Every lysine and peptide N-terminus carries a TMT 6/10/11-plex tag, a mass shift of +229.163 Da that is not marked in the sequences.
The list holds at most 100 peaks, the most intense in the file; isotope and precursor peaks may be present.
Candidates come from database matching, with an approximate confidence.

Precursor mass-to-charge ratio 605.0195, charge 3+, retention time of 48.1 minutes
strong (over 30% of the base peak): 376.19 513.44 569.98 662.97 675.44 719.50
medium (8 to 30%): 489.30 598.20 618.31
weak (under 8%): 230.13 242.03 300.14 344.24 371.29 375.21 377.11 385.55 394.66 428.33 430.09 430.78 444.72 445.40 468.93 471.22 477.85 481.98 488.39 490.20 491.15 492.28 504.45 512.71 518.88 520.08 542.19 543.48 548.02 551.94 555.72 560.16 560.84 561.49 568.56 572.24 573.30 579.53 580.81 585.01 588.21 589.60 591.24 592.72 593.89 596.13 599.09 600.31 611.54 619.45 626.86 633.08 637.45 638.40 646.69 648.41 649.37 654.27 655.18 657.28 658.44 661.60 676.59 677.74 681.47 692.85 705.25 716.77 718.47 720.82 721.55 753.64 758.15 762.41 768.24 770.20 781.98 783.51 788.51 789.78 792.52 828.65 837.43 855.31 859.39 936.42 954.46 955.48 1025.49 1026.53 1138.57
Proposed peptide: NPTPESVAIGELK
Confidence: very strong
Other contenders: none
Mods: only the fixed ones | Monoisotopic mass: 1812.0399 Da | From protein: Rho GTPase-activating protein 19 (ARHGAP19, Q14CB8) | Species: Homo sapiens
Peak assignments: y1 (376.19) | y2 (489.30) | y3 (618.31) | y4 (675.44) | y5 (788.51) | y5^2 (394.66) | y6 (859.39) | b3 (542.19) | b7 (954.46) | b7^2 (477.85) | b8 (1025.49) | b8^2 (513.44) | b9^2 (569.98) | b10^2 (598.20) | b11^2 (662.97) | b12^2 (719.50) | y4-H2O (657.28) | b7-H2O^2 (468.93) | y1 isotope (377.11) | y2 isotope (490.20) | y3 isotope (619.45) | y4-H2O isotope (658.44) | y4 isotope (676.59) | b7 isotope (955.48) | b8 isotope (1026.53)

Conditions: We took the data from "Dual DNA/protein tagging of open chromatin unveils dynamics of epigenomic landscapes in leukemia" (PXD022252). The sample was obtained from Homo sapiens. Digestion enzyme: trypsin. Fragmentation by CID; spectra measured on LTQ Orbitrap. MS2 resolution: low (0.5 m/z tolerance).